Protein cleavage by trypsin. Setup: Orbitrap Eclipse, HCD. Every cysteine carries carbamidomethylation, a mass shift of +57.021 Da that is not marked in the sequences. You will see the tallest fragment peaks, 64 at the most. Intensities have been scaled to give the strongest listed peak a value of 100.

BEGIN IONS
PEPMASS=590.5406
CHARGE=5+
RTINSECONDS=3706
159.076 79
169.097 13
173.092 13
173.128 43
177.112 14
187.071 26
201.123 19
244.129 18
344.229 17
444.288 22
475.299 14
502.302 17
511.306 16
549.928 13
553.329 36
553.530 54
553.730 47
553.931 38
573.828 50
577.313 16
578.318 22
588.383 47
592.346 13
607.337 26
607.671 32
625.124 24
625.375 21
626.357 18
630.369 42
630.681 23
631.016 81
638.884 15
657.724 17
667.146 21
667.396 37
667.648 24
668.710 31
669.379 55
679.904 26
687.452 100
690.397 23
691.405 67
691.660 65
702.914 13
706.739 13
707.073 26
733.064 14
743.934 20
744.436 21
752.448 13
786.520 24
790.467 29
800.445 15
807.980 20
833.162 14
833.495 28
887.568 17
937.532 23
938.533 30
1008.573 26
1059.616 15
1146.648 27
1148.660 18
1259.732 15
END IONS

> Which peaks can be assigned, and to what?
687.452 = y6 | 159.076 = a2 | 553.530 = y27 5+ M+1 | 573.828 = y11 2+ | 553.730 = y27 5+ M+2 | 588.383 = y5 | 630.369 = y12 2+ | 553.931 = y27 5+ M+3 | 553.329 = y27 5+ | 833.495 = y24 3+ M+1 | 1146.648 = y11 | 187.071 = b2 | 679.904 = y13 2+ | 786.520 = y7 | 444.288 = y8 2+ | 744.436 = y14 2+ M+1 | 743.934 = y14 2+ | 807.980 = y15 2+ | 344.229 = y6 2+ | 657.724 = y19 3+ | 887.568 = y8 | 1059.616 = y10 | 1259.732 = y12 | 475.299 = y4 | 833.162 = y24 3+ | 592.346 = int(PPAPTK)

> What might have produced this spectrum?
DAPPAPTKSLSGIVKQVLSGDTVVIRATK [99%]